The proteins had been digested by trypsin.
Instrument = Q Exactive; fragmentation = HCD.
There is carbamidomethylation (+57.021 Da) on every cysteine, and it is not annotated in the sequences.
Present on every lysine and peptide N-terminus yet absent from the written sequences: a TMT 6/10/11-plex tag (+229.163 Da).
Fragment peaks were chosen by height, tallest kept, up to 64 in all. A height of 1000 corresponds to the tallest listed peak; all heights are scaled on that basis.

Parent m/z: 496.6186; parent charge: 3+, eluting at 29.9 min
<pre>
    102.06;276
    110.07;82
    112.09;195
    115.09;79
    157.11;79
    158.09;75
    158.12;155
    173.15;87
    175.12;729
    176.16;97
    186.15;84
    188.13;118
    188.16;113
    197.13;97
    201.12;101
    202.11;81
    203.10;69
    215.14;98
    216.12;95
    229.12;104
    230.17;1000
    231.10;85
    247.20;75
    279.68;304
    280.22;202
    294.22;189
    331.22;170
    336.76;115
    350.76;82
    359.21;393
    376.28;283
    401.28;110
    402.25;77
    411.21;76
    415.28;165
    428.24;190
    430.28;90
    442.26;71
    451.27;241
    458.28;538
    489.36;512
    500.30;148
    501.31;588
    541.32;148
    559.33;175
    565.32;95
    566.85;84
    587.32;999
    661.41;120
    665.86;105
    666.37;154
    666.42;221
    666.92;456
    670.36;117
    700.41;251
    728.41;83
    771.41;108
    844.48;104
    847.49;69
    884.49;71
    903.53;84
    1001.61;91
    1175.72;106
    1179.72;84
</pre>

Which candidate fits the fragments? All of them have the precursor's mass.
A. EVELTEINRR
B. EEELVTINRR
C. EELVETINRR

EVELTEINRR, candidate A.

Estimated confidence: 99%
Peaks accounted for: y1 at 175.12 | y2 at 331.22 | y4^2 at 279.68 | y7^2 at 451.27 | y9^2 at 565.32 | b1 at 359.21 | b2 at 458.28 | b3 at 587.32 | b4 at 700.41 | y1-H2O at 157.11 | y1-NH3 at 158.09 | y3-NH3 at 428.24 | y4-NH3 at 541.32 | y5-NH3 at 670.36 | y6-NH3 at 771.41 | y7-NH3 at 884.49 | y7-H2O^2 at 442.26 | a2 at 430.28 | a3 at 559.33 | Imm-E at 102.06 | Imm-R-NH3 at 112.09 | cleaved tag at 230.17